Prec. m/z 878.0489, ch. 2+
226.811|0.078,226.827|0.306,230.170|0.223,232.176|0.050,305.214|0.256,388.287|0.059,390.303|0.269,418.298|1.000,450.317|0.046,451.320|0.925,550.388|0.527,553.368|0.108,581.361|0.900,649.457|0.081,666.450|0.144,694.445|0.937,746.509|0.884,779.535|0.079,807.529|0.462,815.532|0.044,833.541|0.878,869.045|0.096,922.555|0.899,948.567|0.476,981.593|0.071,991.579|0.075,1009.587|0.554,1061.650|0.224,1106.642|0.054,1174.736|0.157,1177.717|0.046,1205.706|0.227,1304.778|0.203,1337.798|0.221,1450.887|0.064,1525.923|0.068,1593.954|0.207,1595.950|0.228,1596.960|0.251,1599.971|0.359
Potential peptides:
* [+304.2071]-LYLIDSPVVK[+304.2071]	99%
PTMs: a TMTpro tag on the N-terminus and a TMTpro tag on K10
Molecular formula: C71[13C]14H141N13[15N]4O21
Calculated mass: 1754.0839 Da
Precursor error: -0.4 ppm
Explained intensity: 85%
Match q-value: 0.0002
Taxon: Bdellovibrio bacteriovorus
Explained peaks:
| m/z | ion |
|---|---|
| 418.30 | b1 |
| 694.45 | b3 |
| 451.32 | y1 |
| 581.36 | b2 |
| 922.56 | b5 |
| 746.51 | y4 |
| 833.54 | y5 |
| 1009.59 | b6 |
| 550.39 | y2 |
| 948.57 | y6 |
| 807.53 | b4 |
| 390.30 | a1 |
| 305.21 | whole tag |
| 1205.71 | b8 |
| 1061.65 | y7 |
| 1337.80 | y9 |
| 1304.78 | b9 |
| 1174.74 | y8 |
| 666.45 | a3 |
| 553.37 | a2 |
| 869.05 | prec-H2O++ |
| 649.46 | y3 |
| 779.54 | a4 |
| 991.58 | b6-H2O |
| 981.59 | a6 |
| 1106.64 | b7 |
| 1177.72 | a8 |
| 815.53 | y5-H2O |

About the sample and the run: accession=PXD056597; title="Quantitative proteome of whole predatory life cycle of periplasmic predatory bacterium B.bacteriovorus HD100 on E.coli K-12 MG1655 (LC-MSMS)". The biological source of the sample is Bdellovibrio bacteriovorus HD100. Recorded for this sample: strain: HD100 and K-12 MG1655; material: cell pellet; genotype: wild type; medium: Ca/HEPES buffer. Digestion: trypsin. Mass spectrometer: Orbitrap Fusion Lumos.